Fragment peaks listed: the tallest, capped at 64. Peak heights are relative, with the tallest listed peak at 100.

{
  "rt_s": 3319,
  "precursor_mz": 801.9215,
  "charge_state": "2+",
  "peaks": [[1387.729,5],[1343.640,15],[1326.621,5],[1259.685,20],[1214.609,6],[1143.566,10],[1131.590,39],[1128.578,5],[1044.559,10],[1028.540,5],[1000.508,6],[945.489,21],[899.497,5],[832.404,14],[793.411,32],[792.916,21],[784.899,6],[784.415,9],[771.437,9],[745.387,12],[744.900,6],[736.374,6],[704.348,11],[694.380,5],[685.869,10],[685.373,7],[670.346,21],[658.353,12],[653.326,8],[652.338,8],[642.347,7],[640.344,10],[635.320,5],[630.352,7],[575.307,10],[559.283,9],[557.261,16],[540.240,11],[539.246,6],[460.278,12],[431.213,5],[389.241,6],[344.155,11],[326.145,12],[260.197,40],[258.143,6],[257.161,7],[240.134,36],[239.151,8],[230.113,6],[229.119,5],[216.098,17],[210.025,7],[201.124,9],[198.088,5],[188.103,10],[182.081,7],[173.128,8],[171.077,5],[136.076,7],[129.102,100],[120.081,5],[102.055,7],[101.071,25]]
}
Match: NTQKSVLQEDAEKL
Probability: 99%
Modified residues: none | Calculated mass: 1601.8261 Da | Mass error: +1.5 ppm | Bond coverage: 13 of 13 | Protein: Rab GTPase-binding effector protein 1 (RABEP1, Q15276) | Observed mass: 1601.828 Da
Fragment annotation: 101.071 (immonium Q); 102.055 (immonium E); 188.103 (a2); 198.088 (b2-H2O); 216.098 (b2); 230.113 (internal TQ); 240.134 (internal EK-H2O); 257.161 (internal QK); 258.143 (internal EK); 260.197 (y2); 326.145 (b3-H2O); 344.155 (b3); 389.241 (y3); 460.278 (y4); 559.283 (b5); 575.307 (y5); 630.352 (y11++); 640.344 (b6-H2O); 658.353 (b6); 685.373 (y12-H2O++); 685.869 (y12-NH3++); 694.380 (y12++); 704.348 (y6); 736.374 (b13++); 744.900 (y13++); 771.437 (b7); 792.916 (precursor-H2O++); 793.411 (precursor-NH3++); 832.404 (y7); 899.497 (b8); 945.489 (y8); 1028.540 (b9); 1044.559 (y9); 1131.590 (y10); 1143.566 (b10); 1214.609 (b11); 1259.685 (y11); 1326.621 (b12-NH3); 1343.640 (b12)

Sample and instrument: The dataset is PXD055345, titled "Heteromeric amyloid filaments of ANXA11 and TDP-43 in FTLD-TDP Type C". Organism(s): Homo sapiens. Conditions of this sample: material: prefrontal cortex, sarkosyl-insoluble filament extract; clinical group: FTLD-TDP type C; extract: sarkosyl-insoluble, chymotrypsin digest; fraction: 1. Proteins were digested with chymotrypsin. The mass spectrometer used was Q Exactive Plus, with HCD as the fragmentation method.